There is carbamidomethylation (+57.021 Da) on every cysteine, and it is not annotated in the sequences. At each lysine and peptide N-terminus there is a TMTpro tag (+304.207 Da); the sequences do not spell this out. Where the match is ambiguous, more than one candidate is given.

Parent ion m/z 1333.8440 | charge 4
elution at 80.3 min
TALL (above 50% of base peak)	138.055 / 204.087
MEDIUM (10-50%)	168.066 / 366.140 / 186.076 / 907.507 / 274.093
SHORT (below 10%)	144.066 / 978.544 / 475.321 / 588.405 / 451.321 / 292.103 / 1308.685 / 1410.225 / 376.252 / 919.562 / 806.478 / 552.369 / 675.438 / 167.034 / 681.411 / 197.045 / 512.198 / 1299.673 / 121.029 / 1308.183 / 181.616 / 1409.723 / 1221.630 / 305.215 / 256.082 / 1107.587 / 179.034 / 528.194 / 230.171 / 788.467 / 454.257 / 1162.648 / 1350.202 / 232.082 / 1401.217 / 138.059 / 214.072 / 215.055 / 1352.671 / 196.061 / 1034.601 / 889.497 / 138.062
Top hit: AVISMLN[+2715.9626]ETMNEAPEETK selected as M+1
Estimated confidence: 0.90
Alternatives: none
Elemental formula: C203[13C]14H358N30[15N]4O113S2
Calculated monoisotopic mass: 5330.3105 Da
Matched intensity: 93%
Bonds covered: 15 of 17
Source protein: Excitatory amino acid transporter 2 (Slc1a2, P43006)
Location: 209-226
Observed mass: 5331.347 Da (M+1 peak)
Stretches of unproven order: N7-E8, P14-E15
Peak assignments:
HexNAc fragment oxonium: 138.055
HexNAc fragment oxonium: 144.066
HexNAc-2H2O oxonium: 168.066
HexNAc-H2O oxonium: 186.076
HexNAc oxonium: 204.087
NeuAc-H2O oxonium: 274.093
NeuAc oxonium: 292.103
whole tag: 305.215
HexHexNAc oxonium: 366.140
b1: 376.252
y1: 451.321
y5²⁺: 454.257
b2: 475.321
HexHexNAcFuc oxonium: 512.198
Hex2HexNAc oxonium: 528.194
y2: 552.369
b3: 588.405
b4: 675.438
y3: 681.411
b5-H2O: 788.467
b5: 806.478
y5-H2O: 889.497
y5: 907.507
b6: 919.562
y6: 978.544
y7: 1107.587
b8: 1162.648
y8: 1221.630
Y0²⁺: 1308.183
Y0²⁺ M+1: 1308.685
y9: 1352.671
Y1²⁺: 1409.723
Y1²⁺ M+1: 1410.225

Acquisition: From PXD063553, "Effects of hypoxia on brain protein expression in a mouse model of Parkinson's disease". The sample was sourced from Mus musculus. Sample conditions: strain: C57BL/6J; material: substantia nigra; extract: phosphopeptide enrichment (Fe-NTA); method: TMTpro multiplex, Orbitrap LC-MS/MS; mixed conditions: alpha-synuclein monomer or preformed fibril injection, normoxia (21% oxygen) or hypoxia (11% oxygen). Digestion was done with trypsin. Frag. method: HCD.